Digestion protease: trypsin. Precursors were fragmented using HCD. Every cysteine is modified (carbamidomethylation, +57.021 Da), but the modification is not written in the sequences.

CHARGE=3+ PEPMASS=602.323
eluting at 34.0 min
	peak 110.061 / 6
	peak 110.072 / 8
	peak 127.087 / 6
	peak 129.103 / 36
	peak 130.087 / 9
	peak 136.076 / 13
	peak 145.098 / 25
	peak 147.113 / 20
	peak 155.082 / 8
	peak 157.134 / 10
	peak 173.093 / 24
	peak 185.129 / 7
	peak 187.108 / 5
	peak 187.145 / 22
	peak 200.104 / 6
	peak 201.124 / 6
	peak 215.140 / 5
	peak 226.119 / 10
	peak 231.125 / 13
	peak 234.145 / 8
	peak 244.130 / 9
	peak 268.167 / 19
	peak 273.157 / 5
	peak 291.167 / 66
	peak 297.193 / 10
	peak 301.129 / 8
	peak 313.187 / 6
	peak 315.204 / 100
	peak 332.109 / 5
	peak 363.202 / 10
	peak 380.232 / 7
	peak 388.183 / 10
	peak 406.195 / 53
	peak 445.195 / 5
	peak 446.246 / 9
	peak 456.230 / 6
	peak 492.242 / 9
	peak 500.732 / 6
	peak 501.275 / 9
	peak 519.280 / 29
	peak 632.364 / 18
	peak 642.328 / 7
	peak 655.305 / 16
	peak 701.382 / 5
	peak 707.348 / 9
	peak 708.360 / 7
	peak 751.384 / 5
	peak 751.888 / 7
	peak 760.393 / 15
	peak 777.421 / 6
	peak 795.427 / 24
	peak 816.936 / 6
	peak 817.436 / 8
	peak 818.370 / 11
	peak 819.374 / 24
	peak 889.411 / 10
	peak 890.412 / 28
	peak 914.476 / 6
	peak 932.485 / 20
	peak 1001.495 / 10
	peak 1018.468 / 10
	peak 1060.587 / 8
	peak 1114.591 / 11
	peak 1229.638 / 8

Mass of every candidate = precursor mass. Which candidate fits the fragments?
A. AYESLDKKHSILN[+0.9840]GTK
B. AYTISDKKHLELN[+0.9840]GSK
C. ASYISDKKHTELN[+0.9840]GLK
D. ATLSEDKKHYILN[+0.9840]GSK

D
The number of matched b and y ions is 1 for A, 5 for B, 1 for C and 12 for D.

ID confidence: confident
Ions assigned:
  110.07 Imm-H
  129.10 y1-H2O+
  130.09 y1-NH3+
  136.08 Imm-Y
  145.10 a2+
  147.11 y1+
  155.08 b2-H2O+
  173.09 b2+
  187.15 internal TL-CO
  201.12 internal LS
  215.14 internal TL
  234.15 y2+
  244.13 internal DK
  268.17 b3-H2O+
  273.16 y3-H2O+
  291.17 y3+
  301.13 internal HY
  332.11 internal SED
  388.18 y4-H2O+
  406.20 y4+
  445.20 internal LSED
  519.28 y5+
  632.36 y6+
  708.36 y12-NH3++
  751.38 y13-H2O++
  751.89 y13-NH3++
  760.39 y13++
  777.42 y7-H2O+
  795.43 y7+
  816.94 y14++
  817.44 y14++ isotope
  914.48 y8-H2O+
  932.49 y8+
  1060.59 y9+